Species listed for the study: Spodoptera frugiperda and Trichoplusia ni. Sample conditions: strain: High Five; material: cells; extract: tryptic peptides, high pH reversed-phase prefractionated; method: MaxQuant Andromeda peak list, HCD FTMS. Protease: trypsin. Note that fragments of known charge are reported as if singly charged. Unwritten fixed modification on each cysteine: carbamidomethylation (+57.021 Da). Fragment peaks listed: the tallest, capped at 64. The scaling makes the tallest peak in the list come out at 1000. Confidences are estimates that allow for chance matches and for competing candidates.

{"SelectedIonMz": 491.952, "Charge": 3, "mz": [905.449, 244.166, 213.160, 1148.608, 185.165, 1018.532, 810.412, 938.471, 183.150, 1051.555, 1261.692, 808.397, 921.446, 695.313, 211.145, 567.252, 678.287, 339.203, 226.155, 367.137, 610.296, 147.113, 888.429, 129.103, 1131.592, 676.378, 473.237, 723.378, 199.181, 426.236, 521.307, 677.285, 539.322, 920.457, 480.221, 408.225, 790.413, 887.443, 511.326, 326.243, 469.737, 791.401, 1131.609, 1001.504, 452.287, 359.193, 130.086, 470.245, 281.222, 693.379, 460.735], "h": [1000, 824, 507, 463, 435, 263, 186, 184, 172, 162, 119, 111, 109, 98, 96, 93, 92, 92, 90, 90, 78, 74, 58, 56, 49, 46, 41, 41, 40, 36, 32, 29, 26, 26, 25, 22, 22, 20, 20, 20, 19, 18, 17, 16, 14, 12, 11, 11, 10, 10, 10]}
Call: VLIPLQSLHNDPK 0.99
PTMs: none
Molecular formula: C67H112N18O19
Cleavages seen: 11 of 12
Protein match: unspecific monooxygenase (LOC113500158, A0A7E5W7Q5)
Location: 405-417
Protein's organism: Trichoplusia ni
Order taken from the database: V1-L2
Peak labels:
y1-H2O 129.103
y1-NH3 130.086
y1 147.113
internal-IP-CO 183.150
a2 185.165
internal-IP 211.145
b2 213.160
y2-H2O 226.155
y2 244.166
b3 326.243
internal-PLQ 339.203
y3 359.193
internal-HND 367.137
internal-PLQS 426.236
internal-IPLQ 452.287
y8-H2O^2 460.735
y8^2 469.737
y4 473.237
internal-LHND 480.221
internal-PLQSL 539.322
y5 610.296
internal-PLQSLH 676.378
y6 723.378
y7 810.412
y8-H2O 920.457
y8-NH3 921.446
y8 938.471
y9 1051.555
y10 1148.608
y11 1261.692